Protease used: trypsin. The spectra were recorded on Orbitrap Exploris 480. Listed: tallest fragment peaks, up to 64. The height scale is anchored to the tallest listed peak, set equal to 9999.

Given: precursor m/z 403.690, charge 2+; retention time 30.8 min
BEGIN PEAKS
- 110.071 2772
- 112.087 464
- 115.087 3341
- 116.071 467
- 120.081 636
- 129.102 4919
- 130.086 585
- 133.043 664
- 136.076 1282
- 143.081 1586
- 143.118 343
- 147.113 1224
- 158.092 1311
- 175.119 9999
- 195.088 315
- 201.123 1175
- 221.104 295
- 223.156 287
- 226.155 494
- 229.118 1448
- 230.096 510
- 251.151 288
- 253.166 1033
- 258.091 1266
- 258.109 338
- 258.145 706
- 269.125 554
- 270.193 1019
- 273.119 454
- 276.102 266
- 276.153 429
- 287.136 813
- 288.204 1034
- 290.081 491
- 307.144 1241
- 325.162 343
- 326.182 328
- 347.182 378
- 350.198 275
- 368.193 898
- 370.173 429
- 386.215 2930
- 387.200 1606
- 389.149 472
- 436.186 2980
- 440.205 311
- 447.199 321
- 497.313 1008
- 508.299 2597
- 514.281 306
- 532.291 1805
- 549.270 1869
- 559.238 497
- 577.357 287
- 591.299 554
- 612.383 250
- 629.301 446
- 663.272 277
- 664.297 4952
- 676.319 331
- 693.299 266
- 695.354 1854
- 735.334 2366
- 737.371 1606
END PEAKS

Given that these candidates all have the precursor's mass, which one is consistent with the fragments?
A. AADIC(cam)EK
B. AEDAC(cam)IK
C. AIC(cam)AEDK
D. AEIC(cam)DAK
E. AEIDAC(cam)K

A = AADIC(cam)EK.

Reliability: 0.99
Assigned peaks:
mz,ion
115.087,a2
129.102,y1-H2O
130.086,y1-NH3
133.043,imm C(cam)
143.081,b2
147.113,y1
258.109,b3
258.145,y2-H2O
276.153,y2
389.149,int. DIC(cam)
436.186,y3
549.270,y4
664.297,y5
735.334,y6